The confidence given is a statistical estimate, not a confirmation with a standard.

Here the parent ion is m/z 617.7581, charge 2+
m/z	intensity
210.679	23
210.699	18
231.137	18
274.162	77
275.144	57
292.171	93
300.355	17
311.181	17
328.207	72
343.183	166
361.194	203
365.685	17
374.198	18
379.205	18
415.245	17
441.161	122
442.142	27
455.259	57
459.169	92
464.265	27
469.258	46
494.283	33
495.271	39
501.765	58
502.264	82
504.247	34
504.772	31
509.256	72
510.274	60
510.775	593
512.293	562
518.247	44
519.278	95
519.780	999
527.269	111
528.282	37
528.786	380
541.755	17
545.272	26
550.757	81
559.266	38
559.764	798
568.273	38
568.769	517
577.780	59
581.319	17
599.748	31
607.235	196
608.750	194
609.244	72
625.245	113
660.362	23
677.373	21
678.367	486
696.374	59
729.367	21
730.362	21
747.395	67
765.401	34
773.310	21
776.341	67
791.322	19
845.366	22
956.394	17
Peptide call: ER(+6)S(ph)PS(ph)PSFR(+6) (firm)
PTMs: a heavy SILAC label on R2, phosphorylation on S3, phosphorylation on S5 and a heavy SILAC label on R9
Elemental formula: C33[13C]12H73N15O21P2
Monoisotopic mass: 1233.4983 Da
Precursor mass error: +2.7 ppm
Intensity explained: 39%
Bond coverage: 4 of 8
Source protein: Choline-phosphate cytidylyltransferase A (PCYT1A, P49585)
Position in protein: 327-335
Precursor neutral mass: 1233.502 Da
Order not fixed by the main ion series: E1-R2, P4-S5, P6-S7, F8-R9
Peaks accounted for:
mz,ion
512.293,y4
568.769,p-H3PO4++
678.367,y6-H3PO4
361.194,b3-H3PO4
608.750,p-H2O++
441.161,b3-H2O
625.245,b5-H3PO4
292.171,b2
459.169,b3
274.162,b2-H2O
328.207,y2
609.244,p-NH3++
776.341,y6
275.144,b2-NH3
495.271,y4-NH3
504.247,y8-H3PO4++
494.283,y4-H2O
442.142,b3-NH3
845.366,y7-H3PO4
956.394,b8-H3PO4
581.319,y5-H3PO4
311.181,y2-NH3

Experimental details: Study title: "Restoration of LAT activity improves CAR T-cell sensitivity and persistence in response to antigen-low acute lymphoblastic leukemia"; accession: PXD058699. Sample organism: Homo sapiens. The sample: strain: Jurkat (CD22BBz CAR clone) co-incubated with NALM6; material: cells; time: 15 min co-incubation; extract: phosphopeptides (TiO2 and Fe-NTA enrichment); fraction: high pH fraction 6. Protein digestion was performed with trypsin. MS/MS on Q Exactive HF-X, fragmentation by HCD.